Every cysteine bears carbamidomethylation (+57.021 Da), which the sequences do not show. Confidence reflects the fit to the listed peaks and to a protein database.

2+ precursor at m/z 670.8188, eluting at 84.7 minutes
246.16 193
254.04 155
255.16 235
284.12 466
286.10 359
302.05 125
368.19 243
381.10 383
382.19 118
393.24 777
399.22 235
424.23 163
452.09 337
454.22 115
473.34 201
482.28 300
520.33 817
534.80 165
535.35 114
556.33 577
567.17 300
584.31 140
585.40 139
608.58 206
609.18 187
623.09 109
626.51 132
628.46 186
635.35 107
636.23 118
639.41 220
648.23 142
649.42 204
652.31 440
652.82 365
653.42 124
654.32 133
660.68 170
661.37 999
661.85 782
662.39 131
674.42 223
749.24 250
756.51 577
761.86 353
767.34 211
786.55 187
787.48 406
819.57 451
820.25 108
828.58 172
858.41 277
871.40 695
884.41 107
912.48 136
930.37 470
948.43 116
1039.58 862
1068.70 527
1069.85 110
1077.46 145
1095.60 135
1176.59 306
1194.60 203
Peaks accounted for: 661.37: precursor-H2O++, 1039.58: y9, 520.33: y9++, 393.24: y3, 871.40: y7, 556.33: y4, 756.51: y6, 930.37: b9-H2O, 284.12: b3-H2O, 381.10: b4-H2O, 452.09: b5-H2O, 567.17: b6-H2O, 399.22: b4, 767.34: b8-H2O, 1194.60: b11 or y11-NH3, 246.16: y2, 1077.46: b10-H2O, 1095.60: b10, 654.32: b7-H2O, 302.05: b3, 382.19: b4-H2O isotope, 948.43: b9
Shortlist:
  EGDPADSLYFVK (almost certain)
Chemical formula: C61H89N13O21; Calculated mass: 1339.6296 Da; Intensity explained: 48%; Backbone bonds with an ion: 7 of 11; Source protein: cGMP-dependent protein kinase (AB1Y20_009319, A0AB34K408); Protein positions: 248-259; Protein's organism: Prymnesium parvum; Neutral mass: 1339.623 Da

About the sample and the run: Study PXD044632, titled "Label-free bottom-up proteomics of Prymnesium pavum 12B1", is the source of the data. In terms of species, the sample is from Prymnesium parvum. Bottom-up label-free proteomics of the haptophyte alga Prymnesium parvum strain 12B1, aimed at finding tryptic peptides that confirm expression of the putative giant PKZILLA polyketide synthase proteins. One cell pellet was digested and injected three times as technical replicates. Sample details: strain: 12B1; material: lyophilized cell pellet; extract: tryptic peptides (urea/SDS lysate). Proteolysis was carried out with trypsin. Mass spectrometer Orbitrap Fusion, fragmentation CID. Fragment m/z values are accurate only to about 0.5.